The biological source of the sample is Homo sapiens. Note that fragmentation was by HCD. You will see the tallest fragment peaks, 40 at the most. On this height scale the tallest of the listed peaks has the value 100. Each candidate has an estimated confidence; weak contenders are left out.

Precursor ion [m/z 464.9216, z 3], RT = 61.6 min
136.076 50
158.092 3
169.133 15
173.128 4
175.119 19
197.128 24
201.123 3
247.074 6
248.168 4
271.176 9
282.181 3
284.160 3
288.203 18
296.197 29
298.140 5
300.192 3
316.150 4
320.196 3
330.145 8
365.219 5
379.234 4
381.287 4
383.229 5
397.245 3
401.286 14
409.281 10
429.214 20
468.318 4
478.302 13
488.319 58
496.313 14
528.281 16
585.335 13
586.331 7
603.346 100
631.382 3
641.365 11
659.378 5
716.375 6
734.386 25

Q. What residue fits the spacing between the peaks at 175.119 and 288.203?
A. Spacing 113.084 -> leucine or isoleucine (L/I), residue mass 113.084.

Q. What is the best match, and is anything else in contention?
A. PVVLSYMDSLLR
Match confidence: very strong

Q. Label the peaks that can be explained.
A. 175.119: y(1), 288.203: y(2), 401.286: y(3), 488.319: y(4), 603.346: y(5), 734.386: y(6), 197.128: b(2), 296.197: b(3), 409.281: b(4), 496.313: b(5), 659.378: b(6), 158.092: y(1)-NH3, 271.176: y(2)-NH3, 585.335: y(5)-H2O, 716.375: y(6)-H2O, 478.302: b(5)-H2O, 641.365: b(6)-H2O, 169.133: a(2), 381.287: a(4), 468.318: a(5), 631.382: a(6), 173.128: internal LS-CO, 201.123: internal LS, 247.074: internal MD, 282.181: internal VLS-H2O, 298.140: internal DSL-H2O, 300.192: internal VLS, 316.150: internal DSL, 136.076: imm. Y

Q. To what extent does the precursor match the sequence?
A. m/z (calc) = 464.9234; error = -3.8 ppm.